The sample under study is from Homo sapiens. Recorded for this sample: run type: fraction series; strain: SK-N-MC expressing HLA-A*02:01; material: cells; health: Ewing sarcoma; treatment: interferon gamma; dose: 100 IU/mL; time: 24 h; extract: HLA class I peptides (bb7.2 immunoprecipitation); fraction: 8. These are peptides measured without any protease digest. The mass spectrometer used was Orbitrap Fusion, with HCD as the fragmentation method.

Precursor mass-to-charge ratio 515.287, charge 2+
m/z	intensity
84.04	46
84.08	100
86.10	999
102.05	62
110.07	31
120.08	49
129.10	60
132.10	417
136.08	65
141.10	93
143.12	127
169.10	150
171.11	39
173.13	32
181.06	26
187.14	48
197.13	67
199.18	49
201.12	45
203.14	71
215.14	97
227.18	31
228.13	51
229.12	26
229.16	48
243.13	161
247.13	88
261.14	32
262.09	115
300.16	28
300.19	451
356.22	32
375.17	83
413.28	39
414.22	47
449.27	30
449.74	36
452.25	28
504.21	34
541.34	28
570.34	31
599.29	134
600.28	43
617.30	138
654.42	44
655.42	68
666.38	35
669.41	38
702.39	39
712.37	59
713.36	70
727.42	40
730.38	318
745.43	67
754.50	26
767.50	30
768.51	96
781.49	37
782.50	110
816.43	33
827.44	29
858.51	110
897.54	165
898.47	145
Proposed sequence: ELINM(ox)IPAI
Chance of being right: 0.99
Other possibilities: none in contention
Elemental formula: C46H80N10O14S | Calculated mass: 1028.5576 Da | Explained intensity: 66% | Bonds covered: 6 of 8 | Taxon: Homo sapiens
Labelled peaks: 84.04 -> E-H2O immonium, 86.10 -> L/I immonium, 102.05 -> a1, 132.10 -> y1, 141.10 -> int(PA-CO), 169.10 -> int(PA), 199.18 -> int(LI-CO), 203.14 -> y2, 215.14 -> a2, 227.18 -> int(LI), 228.13 -> int(IN), 243.13 -> b2, 262.09 -> int(NM(ox)), 300.19 -> y3, 356.22 -> b3, 375.17 -> int(INM(ox)), 413.28 -> y4, 452.25 -> b4-H2O, 599.29 -> b5-H2O, 617.30 -> b5, 666.38 -> b6-CH4SO, 702.39 -> a6, 712.37 -> b6-H2O, 713.36 -> b6-NH3, 730.38 -> b6, 827.44 -> b7, 898.47 -> b8